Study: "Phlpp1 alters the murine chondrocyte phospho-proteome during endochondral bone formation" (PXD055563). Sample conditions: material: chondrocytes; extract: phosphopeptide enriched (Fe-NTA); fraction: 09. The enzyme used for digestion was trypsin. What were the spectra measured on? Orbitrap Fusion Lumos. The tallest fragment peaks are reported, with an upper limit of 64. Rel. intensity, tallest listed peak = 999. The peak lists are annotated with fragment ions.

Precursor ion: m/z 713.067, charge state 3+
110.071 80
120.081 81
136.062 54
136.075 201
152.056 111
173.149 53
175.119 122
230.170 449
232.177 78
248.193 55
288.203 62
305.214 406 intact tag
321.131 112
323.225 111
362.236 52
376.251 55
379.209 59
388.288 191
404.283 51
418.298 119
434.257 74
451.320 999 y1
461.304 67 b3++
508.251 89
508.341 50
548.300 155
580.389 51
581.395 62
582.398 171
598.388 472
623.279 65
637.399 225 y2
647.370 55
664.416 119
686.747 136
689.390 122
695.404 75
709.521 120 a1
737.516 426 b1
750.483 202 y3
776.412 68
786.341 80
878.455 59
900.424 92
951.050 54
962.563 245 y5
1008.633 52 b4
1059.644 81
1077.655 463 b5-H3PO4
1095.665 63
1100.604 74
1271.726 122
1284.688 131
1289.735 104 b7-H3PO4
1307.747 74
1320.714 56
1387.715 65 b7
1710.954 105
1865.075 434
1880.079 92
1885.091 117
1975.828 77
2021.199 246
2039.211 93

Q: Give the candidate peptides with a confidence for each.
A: [+304.2071]-K[+304.2071]PSSS[+79.9663]PDLWK[+304.2071] 0.98